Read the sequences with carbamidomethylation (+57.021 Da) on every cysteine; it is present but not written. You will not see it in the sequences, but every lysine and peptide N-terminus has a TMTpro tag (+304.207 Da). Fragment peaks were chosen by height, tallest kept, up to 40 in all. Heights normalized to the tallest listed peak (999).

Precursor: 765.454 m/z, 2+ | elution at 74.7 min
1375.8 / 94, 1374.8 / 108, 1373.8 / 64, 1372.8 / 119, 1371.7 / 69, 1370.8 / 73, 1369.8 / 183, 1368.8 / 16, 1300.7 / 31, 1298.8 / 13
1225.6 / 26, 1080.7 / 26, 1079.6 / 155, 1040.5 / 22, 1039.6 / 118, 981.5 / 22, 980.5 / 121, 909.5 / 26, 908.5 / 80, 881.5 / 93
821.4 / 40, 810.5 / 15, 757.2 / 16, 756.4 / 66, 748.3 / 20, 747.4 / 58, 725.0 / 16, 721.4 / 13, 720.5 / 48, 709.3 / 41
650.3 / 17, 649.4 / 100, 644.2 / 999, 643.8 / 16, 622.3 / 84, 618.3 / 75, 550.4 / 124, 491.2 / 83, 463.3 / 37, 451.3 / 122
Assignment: WMSTAVVK
Certainty: 0.99
Formula: C58[13C]14H118N12[15N]4O17S | Explained intensity: 42% | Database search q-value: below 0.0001 | Neutral mass: 1528.893 Da | Residues whose order the peaks leave open: none
Assignments: {"b7": 1079.6, "y2": 550.4, "y1": 451.3, "b6": 980.5, "y7": 1039.6, "y3": 649.4, "b5": 881.5, "b2": 622.3, "b1": 491.2, "y6": 908.5, "precursor-18(2+)": 756.4, "y4": 720.5, "b3": 709.3, "y5": 821.4, "a1": 463.3, "y6 13C": 909.5, "b7 13C": 1080.7, "y7 13C": 1040.5, "b6 13C": 981.5, "y3 13C": 650.3, "y4 13C": 721.4}

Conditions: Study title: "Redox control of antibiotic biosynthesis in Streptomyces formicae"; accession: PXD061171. The sample under study is from Streptomyces formicae. Experimental condition: material: whole-cell biomass; medium: SFM agar; time: 5 days growth. The sample was digested using trypsin. MS2 spectra: CID, acquired on Orbitrap Eclipse. MS2 resolution: low (0.5 m/z tolerance).